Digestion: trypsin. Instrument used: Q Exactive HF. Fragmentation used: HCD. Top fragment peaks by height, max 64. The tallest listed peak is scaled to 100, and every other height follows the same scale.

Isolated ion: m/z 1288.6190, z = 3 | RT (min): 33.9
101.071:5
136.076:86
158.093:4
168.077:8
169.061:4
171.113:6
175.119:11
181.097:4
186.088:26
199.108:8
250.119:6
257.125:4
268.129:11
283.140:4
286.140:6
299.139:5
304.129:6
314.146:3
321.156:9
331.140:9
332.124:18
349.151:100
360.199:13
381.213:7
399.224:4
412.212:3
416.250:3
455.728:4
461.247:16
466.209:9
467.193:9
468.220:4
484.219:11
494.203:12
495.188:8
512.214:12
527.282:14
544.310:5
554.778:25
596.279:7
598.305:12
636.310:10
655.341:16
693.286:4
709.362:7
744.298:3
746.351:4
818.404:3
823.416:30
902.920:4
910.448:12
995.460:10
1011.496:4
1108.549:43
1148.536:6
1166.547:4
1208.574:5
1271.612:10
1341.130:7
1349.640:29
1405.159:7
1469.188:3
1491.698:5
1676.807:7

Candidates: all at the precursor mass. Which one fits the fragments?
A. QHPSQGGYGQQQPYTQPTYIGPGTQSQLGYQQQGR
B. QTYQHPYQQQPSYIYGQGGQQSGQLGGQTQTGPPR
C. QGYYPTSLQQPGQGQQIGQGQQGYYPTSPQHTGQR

C, sequence QGYYPTSLQQPGQGQQIGQGQQGYYPTSPQHTGQR.

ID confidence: 99%
Fragment matches:
| m/z | ion |
|---|---|
| 175.119 | y1 |
| 360.199 | y3 |
| 461.247 | y4 |
| 598.305 | y5 |
| 823.416 | y7 |
| 412.212 | y7^2 |
| 455.728 | y8^2 |
| 1011.496 | y9 |
| 1108.549 | y10 |
| 554.778 | y10^2 |
| 1271.612 | y11 |
| 636.310 | y11^2 |
| 1491.698 | y13 |
| 746.351 | y13^2 |
| 902.920 | y16^2 |
| 995.460 | y18^2 |
| 1208.574 | y22^2 |
| 1349.640 | y25^2 |
| 1676.807 | y31^2 |
| 186.088 | b2 |
| 349.151 | b3 |
| 512.214 | b4 |
| 1166.547 | b10 |
| 1341.130 | y25-NH3^2 |
| 1405.159 | y26-NH3^2 |
| 1469.188 | y27-NH3^2 |
| 168.077 | b2-H2O |
| 169.061 | b2-NH3 |
| 331.140 | b3-H2O |
| 332.124 | b3-NH3 |
| 494.203 | b4-H2O |
| 495.188 | b4-NH3 |
| 693.286 | b6-NH3 |
| 1148.536 | b10-H2O |
| 101.071 | a1 |
| 158.093 | a2 |
| 321.156 | a3 |
| 484.219 | a4 |
| 171.113 | internal-IG |
| 181.097 | internal-PT-H2O |
| 199.108 | internal-PT |
| 257.125 | internal-QQ |
| 268.129 | internal-PTS-H2O |
| 283.140 | internal-QPG |
| 286.140 | internal-PTS |
| 314.146 | internal-QGQ |
| 399.224 | internal-PTSL |
| 468.220 | internal-PGQGQ |
| 527.282 | internal-PTSLQ |
| 596.279 | internal-PGQGQQ |
| 655.341 | internal-PTSLQQ |
| 136.076 | immonium Y |